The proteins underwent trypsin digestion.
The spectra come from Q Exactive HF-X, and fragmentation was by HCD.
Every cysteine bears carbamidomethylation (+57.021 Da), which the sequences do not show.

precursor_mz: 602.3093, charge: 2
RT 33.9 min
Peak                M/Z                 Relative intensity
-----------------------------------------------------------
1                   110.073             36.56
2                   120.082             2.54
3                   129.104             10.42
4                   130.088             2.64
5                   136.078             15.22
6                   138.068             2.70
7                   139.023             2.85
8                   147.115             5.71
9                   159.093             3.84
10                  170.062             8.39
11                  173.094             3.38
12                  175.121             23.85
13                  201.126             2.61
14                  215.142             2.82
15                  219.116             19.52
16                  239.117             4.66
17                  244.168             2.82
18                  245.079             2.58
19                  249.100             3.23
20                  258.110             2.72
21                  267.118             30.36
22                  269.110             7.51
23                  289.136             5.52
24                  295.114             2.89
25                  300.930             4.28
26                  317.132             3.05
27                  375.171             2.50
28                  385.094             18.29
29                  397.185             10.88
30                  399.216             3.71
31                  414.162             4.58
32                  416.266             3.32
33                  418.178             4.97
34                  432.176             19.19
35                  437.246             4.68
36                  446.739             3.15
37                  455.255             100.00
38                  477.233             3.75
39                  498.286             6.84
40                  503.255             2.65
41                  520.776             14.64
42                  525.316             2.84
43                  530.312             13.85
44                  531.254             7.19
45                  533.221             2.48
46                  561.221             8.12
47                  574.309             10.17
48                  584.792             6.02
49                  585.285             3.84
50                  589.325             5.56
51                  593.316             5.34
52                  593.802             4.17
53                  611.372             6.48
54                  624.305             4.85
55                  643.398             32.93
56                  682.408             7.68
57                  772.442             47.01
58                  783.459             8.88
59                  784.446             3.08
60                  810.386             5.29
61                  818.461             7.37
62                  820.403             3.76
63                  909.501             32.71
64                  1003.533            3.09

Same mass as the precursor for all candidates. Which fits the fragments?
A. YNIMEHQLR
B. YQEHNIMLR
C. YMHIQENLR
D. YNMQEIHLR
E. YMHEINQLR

It is E, YMHEINQLR.

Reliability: secure, 99%
Explained peaks: 110.07 -> Imm-H | 136.08 -> Imm-Y | 175.12 -> y1 | 267.12 -> a2 | 269.11 -> MH internal | 295.11 -> b2 | 414.16 -> b3-H2O | 416.27 -> y3 | 432.18 -> b3 | 446.74 -> y7-NH3^2 | 455.26 -> y7^2 | 520.78 -> y8^2 | 530.31 -> y4 | 533.22 -> a4 | 561.22 -> b4 | 643.40 -> y5 | 772.44 -> y6 | 909.50 -> y7